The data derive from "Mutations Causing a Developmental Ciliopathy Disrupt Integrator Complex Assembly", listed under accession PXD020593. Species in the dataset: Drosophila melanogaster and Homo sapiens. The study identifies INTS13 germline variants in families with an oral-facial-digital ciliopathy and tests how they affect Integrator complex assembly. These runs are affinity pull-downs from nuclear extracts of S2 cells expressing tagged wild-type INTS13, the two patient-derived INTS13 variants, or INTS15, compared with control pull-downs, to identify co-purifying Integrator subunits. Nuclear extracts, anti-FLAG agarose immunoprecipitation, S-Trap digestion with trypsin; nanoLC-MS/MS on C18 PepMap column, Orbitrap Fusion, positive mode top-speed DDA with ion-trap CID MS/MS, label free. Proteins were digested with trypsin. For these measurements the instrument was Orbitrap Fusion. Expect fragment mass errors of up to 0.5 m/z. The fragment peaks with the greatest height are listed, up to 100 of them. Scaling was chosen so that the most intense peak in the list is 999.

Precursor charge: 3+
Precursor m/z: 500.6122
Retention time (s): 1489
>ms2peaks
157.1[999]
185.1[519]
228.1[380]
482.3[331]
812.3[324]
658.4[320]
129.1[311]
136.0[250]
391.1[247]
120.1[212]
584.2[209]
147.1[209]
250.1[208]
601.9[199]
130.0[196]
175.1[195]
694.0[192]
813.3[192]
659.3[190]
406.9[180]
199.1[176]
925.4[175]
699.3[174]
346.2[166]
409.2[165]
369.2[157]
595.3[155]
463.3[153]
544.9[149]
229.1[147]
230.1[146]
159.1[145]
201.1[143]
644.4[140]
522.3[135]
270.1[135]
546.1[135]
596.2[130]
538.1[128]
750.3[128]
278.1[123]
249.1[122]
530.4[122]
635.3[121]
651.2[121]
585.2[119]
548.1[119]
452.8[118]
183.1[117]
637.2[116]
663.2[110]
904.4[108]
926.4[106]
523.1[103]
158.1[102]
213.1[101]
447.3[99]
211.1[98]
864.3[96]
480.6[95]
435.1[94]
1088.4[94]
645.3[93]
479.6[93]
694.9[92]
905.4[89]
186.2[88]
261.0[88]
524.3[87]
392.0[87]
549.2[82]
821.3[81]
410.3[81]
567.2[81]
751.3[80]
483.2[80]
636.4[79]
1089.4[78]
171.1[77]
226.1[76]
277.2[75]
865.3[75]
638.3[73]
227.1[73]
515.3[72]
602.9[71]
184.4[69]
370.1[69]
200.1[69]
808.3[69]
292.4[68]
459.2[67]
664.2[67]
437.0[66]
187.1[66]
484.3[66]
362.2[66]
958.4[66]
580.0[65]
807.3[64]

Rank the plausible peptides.
AILNYILDHTAQK (secure, 98%)

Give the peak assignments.
147.1  y1
346.2  y3
447.3  y4
584.2  y5
699.3  y6
812.3  y7
406.9  y7^2
463.3  y8^2
544.9  y9^2
601.9  y10^2
658.4  y11^2
185.1  b2
459.2  b8^2
129.1  y1-H2O
567.2  y5-NH3
157.1  a2
136.0  Y immonium
813.3  y7+i

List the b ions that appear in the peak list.
b2 and b8.